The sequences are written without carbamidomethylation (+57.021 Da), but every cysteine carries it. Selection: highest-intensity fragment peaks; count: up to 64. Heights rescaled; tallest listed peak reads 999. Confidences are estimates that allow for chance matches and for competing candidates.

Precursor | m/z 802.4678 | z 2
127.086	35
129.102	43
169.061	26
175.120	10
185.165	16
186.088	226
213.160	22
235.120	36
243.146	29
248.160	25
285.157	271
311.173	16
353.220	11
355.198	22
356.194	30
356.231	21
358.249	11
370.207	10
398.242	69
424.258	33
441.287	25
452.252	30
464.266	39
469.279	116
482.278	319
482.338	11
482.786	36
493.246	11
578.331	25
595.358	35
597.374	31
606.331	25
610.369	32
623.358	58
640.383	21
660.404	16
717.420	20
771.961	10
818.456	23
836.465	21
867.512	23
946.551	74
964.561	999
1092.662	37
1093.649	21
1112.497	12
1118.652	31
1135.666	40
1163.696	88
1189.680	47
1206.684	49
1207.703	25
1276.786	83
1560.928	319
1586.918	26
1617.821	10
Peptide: GQVLAK(carb)PGSIKPHTK
Reliability: 0.90
Mass error: +0.3 ppm
Share of listed intensity explained: 74%
Bond coverage: 9 of 14
Residues whose order the peaks leave open: G1-Q2, G8-I10, P12-H13, T14-K15
Ion assignments:
129.102 → y1-H2O
169.061 → b2-NH3
185.165 → internal-VL-CO
186.088 → b2
213.160 → internal-VL
235.120 → internal-PH
243.146 → internal-AK(carb)
248.160 → y2
285.157 → b3
355.198 → internal-PGSI
356.231 → internal-LAK(carb)
398.242 → b4
441.287 → a5
452.252 → b5-NH3
464.266 → y4-H2O
469.279 → b5
482.278 → y4
482.786 → y9++
610.369 → y5
623.358 → b6-NH3
640.383 → b6
660.404 → y12++
867.512 → y8
946.551 → y9-H2O
964.561 → y9
1118.652 → y10-NH3
1135.666 → y10
1189.680 → y11-NH3
1206.684 → y11

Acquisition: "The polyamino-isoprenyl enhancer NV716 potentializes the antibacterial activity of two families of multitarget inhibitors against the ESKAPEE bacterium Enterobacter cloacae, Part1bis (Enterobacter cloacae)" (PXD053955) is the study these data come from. The sample originates from Enterobacter cloacae. Sample details: strain: ATCC 23355; material: cell lysate; extract: streptavidin enrichment of click-labelled proteins. Cleaved with trypsin. These spectra were measured on Q Exactive Plus. The software merged each recognised isotope cluster into one peak at charge 1.